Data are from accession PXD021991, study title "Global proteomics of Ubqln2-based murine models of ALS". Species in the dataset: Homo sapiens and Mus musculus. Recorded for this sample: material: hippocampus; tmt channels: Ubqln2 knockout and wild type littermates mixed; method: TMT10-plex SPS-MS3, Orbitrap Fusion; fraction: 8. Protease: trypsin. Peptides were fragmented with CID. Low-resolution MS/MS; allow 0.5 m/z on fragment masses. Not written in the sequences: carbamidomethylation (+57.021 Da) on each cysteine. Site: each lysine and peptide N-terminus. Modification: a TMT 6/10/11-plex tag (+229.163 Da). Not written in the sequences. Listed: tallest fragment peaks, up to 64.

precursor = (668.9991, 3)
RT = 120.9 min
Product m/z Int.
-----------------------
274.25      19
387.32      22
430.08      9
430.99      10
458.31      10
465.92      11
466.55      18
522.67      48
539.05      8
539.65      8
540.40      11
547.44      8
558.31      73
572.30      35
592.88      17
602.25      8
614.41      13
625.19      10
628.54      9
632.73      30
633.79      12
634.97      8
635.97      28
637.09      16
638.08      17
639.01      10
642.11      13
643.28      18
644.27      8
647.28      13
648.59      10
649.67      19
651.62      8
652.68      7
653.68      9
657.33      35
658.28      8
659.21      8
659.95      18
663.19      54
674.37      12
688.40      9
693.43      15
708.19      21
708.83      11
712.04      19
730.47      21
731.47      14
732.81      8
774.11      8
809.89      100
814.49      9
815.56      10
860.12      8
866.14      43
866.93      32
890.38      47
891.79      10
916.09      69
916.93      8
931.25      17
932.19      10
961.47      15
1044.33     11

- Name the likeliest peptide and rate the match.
  GDEEAEALACSANALVR - very strong, 99%

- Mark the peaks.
  y2 (274.25), y3 (387.32), y4 (458.31), b8²⁺ (522.67), b9²⁺ (558.31), y5 (572.30), y12²⁺ or b10²⁺ (638.08), y6 (643.28), y6 M+1 (644.27), p-H2O³⁺ (663.19), y7 (730.47), b14²⁺ (809.89), b15²⁺ (866.14), y8 (890.38), b16²⁺ (916.09), b7 (931.25), b7 M+1 (932.19), y9 (961.47), b8 (1044.33)

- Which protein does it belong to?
  Solute carrier family 12 member 9 (Slc12a9, Q99MR3, Mus musculus), residues 825 to 841.

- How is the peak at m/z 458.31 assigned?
  The identity of the m/z 458.31 peak is y4: the last 4 residues (ALVR), charge 1+.

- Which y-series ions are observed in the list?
  y2, y3, y4, y5, y6, y7, y8 and y9.

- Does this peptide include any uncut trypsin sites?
  Missed sites: 0.